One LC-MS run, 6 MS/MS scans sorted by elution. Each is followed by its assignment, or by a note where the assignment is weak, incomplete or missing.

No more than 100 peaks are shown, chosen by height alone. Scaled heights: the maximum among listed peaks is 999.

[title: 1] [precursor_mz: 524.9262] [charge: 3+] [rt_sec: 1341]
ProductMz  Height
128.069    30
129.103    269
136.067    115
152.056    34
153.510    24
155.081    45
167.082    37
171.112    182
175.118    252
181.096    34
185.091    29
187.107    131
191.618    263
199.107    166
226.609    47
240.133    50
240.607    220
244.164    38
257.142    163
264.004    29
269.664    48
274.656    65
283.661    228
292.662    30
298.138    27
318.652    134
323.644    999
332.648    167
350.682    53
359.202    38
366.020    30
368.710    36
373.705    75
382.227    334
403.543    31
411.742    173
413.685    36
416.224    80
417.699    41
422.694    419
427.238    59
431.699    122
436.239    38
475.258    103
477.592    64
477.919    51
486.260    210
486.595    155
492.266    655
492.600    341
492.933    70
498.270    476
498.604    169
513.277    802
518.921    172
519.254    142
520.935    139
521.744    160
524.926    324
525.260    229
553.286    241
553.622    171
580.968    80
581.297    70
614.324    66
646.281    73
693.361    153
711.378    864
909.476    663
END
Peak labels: 155.08 (int PG), 167.08 (int PS-H2O), 171.11 (int PT-CO), 175.12 (y1), 181.10 (int PT-H2O), 185.09 (int PS), 191.62 (b3-H3PO4²⁺), 199.11 (int PT), 240.61 (b3²⁺), 257.14 (y5²⁺), 283.66 (b5-H3PO4²⁺), 323.64 (b5-H2O²⁺), 332.65 (b5²⁺), 359.20 (y3), 382.23 (b3-H3PO4), 416.22 (y4), 422.69 (b7-H2O²⁺), 431.70 (b7²⁺), 492.27 (parent-H3PO4³⁺), 492.60 (parent-H3PO4³⁺ iso1), 492.93 (parent-H3PO4³⁺ iso2), 513.28 (y5), 518.92 (parent-H2O³⁺), 519.25 (parent-H2O³⁺ iso1), 521.74 (b9-H2O²⁺), 524.93 (parent³⁺), 525.26 (parent³⁺ iso1), 614.32 (y6), 646.28 (b5-H2O), 693.36 (y7-H2O), 711.38 (y7), 909.48 (y9)
Plausible peptides:
* RRS[Phospho]PSPTPTPGPSR (confidence 98%)
Precursor error: -0.1 ppm
Share of listed intensity explained: 70%
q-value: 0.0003

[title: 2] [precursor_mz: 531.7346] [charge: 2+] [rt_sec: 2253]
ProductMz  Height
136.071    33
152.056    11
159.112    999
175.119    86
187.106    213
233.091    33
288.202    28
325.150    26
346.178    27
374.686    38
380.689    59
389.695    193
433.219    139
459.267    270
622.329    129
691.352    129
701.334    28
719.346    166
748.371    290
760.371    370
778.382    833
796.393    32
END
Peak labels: 159.11 (a2), 175.12 (y1), 187.11 (b2), 288.20 (y2), 346.18 (y6-H3PO4²⁺), 389.70 (y7-H3PO4²⁺), 459.27 (y4), 622.33 (y5), 691.35 (y6-H3PO4), 778.38 (y7-H3PO4)
Plausible peptides:
* SVSS[Phospho]YGNIR (confidence 98%)
Precursor error: +0.3 ppm
Share of listed intensity explained: 70%

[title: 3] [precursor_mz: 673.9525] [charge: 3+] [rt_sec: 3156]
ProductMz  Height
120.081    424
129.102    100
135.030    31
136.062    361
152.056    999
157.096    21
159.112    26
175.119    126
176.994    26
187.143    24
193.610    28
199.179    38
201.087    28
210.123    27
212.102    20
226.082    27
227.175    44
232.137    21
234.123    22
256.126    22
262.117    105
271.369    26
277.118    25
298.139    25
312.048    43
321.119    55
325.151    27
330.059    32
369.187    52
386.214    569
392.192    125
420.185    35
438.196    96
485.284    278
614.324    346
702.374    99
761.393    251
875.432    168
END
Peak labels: 120.08 (immonium F), 175.12 (y1), 193.61 (y3²⁺), 201.09 (b2), 212.10 (int PN), 234.12 (int FN-CO), 262.12 (int FN), 277.12 (int FE), 369.19 (y3-NH3), 386.21 (y3), 485.28 (y4), 614.32 (y5), 761.39 (y6), 875.43 (y7)
Plausible peptides:
* EASS[Phospho]VSDFNQNFEVPNR (confidence 35%)
* EAS[Phospho]SVSDFNQNFEVPNR (confidence 30%)
* EASSVS[Phospho]DFNQNFEVPNR (confidence 25%)
Too few site-determining ions to place the modification firmly.

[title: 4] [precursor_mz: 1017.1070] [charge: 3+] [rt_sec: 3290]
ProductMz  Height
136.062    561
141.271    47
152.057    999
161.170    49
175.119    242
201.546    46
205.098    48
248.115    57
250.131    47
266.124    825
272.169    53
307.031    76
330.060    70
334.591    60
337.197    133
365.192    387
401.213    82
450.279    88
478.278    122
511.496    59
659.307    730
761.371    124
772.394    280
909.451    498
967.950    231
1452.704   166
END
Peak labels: 175.12 (y1), 248.12 (b3-H2O), 266.12 (b3), 337.20 (a4), 365.19 (b4), 401.21 (y3), 450.28 (a5), 478.28 (b5), 659.31 (y6), 761.37 (y14-H3PO4²⁺), 772.39 (y7), 909.45 (y8), 1452.70 (y13)
Plausible peptides:
* AGHVLSSSAGNS[Phospho]APNS[Phospho]PMAMLHIGSNPER (confidence 25%)
* AGHVLSSS[Phospho]AGNSAPNS[Phospho]PMAMLHIGSNPER (confidence 25%)
* AGHVLSS[Phospho]SAGNSAPNS[Phospho]PMAMLHIGSNPER (confidence 20%)
* AGHVLS[Phospho]SSAGNSAPNS[Phospho]PMAMLHIGSNPER (confidence 15%)
Too few site-determining ions to place the modification firmly.

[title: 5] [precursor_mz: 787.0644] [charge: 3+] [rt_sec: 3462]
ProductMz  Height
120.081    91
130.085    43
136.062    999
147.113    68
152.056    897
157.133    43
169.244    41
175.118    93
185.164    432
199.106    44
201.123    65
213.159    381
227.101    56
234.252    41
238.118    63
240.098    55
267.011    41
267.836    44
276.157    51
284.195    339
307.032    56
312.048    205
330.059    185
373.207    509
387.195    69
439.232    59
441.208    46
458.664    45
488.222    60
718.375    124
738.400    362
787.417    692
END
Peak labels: 130.09 (y1-NH3), 147.11 (y1), 185.16 (a2), 213.16 (b2), 276.16 (y2), 284.20 (b3), 373.21 (y3), 441.21 (y7²⁺)
Plausible peptides:
* VIALETSTQVALDHLES[Phospho]VPEK (confidence 75%)
* VIALETS[Phospho]TQVALDHLESVPEK (confidence 5%)
Too few site-determining ions to place the modification firmly.

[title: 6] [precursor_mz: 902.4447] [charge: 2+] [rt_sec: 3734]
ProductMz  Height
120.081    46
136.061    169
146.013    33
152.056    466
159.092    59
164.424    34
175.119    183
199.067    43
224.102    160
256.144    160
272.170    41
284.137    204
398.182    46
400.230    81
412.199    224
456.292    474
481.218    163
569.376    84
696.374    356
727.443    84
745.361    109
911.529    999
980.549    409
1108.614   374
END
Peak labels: 159.09 (immonium W), 175.12 (y1), 256.14 (int PW-CO), 284.14 (int PW), 398.18 (int NPW), 412.20 (int PWQ), 456.29 (y4), 569.38 (y5), 696.37 (y13-H3PO4²⁺), 727.44 (y7), 745.36 (y13²⁺), 911.53 (y9), 980.55 (y10-H3PO4), 1108.61 (y11-H3PO4)
Plausible peptides:
* ISNPWQS[Phospho]PSGTLPALR (confidence 99%)
Precursor error: +1.8 ppm
Share of listed intensity explained: 75%

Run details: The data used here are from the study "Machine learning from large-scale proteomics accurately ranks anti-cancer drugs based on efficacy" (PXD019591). The sample was obtained from Homo sapiens. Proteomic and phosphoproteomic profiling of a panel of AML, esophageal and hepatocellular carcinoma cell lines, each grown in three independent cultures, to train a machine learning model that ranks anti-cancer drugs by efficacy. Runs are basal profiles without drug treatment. Sample details: material: cancer cell line. The sample was digested using trypsin. MS used: Q Exactive Plus.